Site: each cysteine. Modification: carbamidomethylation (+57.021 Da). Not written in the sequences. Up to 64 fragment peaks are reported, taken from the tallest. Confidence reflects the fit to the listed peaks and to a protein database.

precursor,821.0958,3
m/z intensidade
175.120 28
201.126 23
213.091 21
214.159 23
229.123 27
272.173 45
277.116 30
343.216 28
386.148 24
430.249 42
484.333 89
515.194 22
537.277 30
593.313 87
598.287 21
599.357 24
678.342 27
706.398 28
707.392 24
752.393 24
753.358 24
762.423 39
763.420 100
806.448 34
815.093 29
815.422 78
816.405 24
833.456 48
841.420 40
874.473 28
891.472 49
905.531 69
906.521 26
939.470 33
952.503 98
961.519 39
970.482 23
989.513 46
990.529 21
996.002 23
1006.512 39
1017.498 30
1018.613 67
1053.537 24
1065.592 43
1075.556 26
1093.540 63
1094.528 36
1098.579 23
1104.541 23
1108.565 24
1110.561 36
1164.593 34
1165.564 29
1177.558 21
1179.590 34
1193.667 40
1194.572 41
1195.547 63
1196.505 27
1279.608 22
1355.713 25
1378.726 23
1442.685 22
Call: LGVGAATHVVIYDASDQGLYSAPR isolated at M+1
Confidence: 0.80
Lower-ranked matches: another sequence or form (0.20)
Observed mass: 2460.266 Da (M+1 peak)
Assigned peaks:
- 175.12: y(1)
- 272.17: y(2)
- 343.22: y(3)
- 430.25: y(4)
- 593.31: y(5)
- 706.40: y(6)
- 707.39: b(8)
- 763.42: y(7)
- 806.45: b(9)
- 815.09: prec-NH3^3
- 815.42: prec-NH3^3 13C
- 891.47: y(8)
- 905.53: b(10)
- 1006.51: y(9)
- 1018.61: b(11)
- 1093.54: y(10)
- 1164.59: y(11)
- 1165.56: y(23)-NH3^2
- 1279.61: y(12)
- 1442.69: y(13)

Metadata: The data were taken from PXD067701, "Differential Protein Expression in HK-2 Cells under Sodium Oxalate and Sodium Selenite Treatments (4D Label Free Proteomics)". The material is from Homo sapiens. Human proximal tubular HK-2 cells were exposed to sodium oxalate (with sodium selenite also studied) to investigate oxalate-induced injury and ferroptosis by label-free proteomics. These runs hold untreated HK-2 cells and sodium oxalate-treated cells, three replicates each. Sample details: strain: HK-2; material: cells. The digestion used trypsin. MS instrument: Q Exactive | fragmentation: HCD.